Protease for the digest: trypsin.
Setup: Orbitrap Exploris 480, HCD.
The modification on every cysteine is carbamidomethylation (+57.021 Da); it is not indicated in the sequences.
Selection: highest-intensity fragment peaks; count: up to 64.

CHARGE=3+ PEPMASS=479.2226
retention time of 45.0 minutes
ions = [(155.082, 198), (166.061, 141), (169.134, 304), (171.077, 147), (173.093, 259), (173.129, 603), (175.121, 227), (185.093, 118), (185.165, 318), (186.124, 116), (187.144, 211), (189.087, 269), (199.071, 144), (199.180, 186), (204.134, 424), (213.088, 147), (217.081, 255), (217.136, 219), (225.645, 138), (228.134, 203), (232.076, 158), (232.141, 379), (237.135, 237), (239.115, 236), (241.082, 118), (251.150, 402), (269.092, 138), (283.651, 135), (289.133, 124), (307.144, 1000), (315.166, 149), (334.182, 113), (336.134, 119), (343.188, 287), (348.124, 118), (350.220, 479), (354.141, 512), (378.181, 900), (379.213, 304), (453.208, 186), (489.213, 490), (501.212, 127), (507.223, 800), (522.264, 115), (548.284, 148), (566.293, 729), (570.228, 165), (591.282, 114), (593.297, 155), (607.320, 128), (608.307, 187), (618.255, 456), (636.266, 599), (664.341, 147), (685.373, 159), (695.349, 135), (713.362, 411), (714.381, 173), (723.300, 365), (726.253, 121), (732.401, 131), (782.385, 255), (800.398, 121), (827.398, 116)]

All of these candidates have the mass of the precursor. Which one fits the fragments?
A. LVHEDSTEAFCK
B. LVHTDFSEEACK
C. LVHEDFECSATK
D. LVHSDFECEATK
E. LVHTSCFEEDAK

Choose B, LVHTDFSEEACK. Count the b and y ions that match: 2 for A, 10 for B, 1 for C, 1 for D and 1 for E.

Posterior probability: 98%
Ion assignments: 307.14 -> y2, 378.18 -> y3, 507.22 -> y4, 636.27 -> y5, 723.30 -> y6, 350.22 -> b3, 566.29 -> b5, 283.65 -> b5^2+, 713.36 -> b6, 800.40 -> b7, 289.13 -> y2-H2O, 489.21 -> y4-H2O, 618.26 -> y5-H2O, 548.28 -> b5-H2O, 695.35 -> b6-H2O, 782.39 -> b7-H2O, 185.17 -> a2, 189.09 -> internal TD-CO, 199.07 -> internal TD-H2O, 217.08 -> internal TD, 232.08 -> internal AC, 237.14 -> internal VH, 239.12 -> internal HT, 354.14 -> internal HTD, 453.21 -> internal VHTD, 501.21 -> internal HTDF